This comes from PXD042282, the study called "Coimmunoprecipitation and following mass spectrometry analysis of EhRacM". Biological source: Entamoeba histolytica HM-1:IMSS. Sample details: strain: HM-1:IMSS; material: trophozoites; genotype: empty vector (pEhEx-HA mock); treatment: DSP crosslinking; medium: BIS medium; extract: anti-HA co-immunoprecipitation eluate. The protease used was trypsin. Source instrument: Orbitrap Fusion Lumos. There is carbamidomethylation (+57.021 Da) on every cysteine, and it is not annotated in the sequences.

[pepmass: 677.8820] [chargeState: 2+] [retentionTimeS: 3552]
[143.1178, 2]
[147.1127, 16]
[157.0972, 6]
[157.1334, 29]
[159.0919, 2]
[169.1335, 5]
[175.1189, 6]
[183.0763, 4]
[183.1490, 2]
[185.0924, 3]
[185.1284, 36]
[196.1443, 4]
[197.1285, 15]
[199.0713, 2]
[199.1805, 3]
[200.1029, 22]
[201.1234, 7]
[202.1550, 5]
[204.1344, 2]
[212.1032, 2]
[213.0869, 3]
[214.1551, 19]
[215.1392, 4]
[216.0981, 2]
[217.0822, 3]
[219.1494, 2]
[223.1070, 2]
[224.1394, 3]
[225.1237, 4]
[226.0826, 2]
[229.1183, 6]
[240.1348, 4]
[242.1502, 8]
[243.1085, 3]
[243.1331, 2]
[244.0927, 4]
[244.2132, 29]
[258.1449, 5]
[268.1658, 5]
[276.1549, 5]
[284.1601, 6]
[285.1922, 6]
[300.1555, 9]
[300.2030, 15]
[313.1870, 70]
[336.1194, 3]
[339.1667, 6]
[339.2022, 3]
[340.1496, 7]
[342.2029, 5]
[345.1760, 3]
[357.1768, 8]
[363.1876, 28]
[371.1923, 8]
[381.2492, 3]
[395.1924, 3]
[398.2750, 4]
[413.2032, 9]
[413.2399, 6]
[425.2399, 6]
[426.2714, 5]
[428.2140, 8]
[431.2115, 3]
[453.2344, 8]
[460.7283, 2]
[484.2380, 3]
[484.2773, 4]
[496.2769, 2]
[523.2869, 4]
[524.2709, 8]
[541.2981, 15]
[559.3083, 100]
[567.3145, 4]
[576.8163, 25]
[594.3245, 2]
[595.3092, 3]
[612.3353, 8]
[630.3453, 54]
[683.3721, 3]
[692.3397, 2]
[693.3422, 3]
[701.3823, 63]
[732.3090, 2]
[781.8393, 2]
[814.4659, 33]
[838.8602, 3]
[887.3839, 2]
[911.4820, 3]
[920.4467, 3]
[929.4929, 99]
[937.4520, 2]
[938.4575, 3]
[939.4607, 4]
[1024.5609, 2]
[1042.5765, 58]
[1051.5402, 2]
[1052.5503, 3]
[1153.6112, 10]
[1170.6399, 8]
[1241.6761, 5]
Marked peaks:
y1	147.1127
a2	157.1334
int(PV-CO)	169.1335
b2	185.1284
int(PV)	197.1285
int(SE-H2O)	199.0713
int(AQ)	200.1029
int(ID-CO)	201.1234
int(QI-CO)	214.1551
int(SE)	217.0822
int(ID)	229.1183
int(AAP)	240.1348
int(QI)	242.1502
y2-H2O	258.1449
int(APV)	268.1658
y2	276.1549
int(PVS)	284.1601
a3	285.1922
int(DLA)	300.1555
b3	313.1870
int(AAPV)	339.2022
int(IDL)	342.2029
y3-H2O	345.1760
int(QID)	357.1768
y3	363.1876
int(DLAA)	371.1923
a4	398.2750
int(PVSE)	413.2032
int(IDLA)	413.2399
b4	426.2714
int(AQID)	428.2140
b5-H2O	523.2869
b5-NH3	524.2709
b5	541.2981
y5	559.3083
y11-H2O++	576.8163
y6-H2O	612.3353
y6	630.3453
y7-H2O	683.3721
y7	701.3823
y8	814.4659
y9-H2O	911.4820
y9	929.4929
y10-H2O	1024.5609
y10	1042.5765
y11-NH3	1153.6112
y11	1170.6399
y12	1241.6761
Rank 1: LAQIDLAAPVSEK
Probability: 99%
Alternatives: none
PTMs: none
Monoisotopic mass: 1353.7504 Da
Mass error: -0.7 ppm
Cleavages seen: 11 of 12
Source protein: AP-3 complex subunit delta (EHI_164810, C4M1X4)
Position in protein: 779-791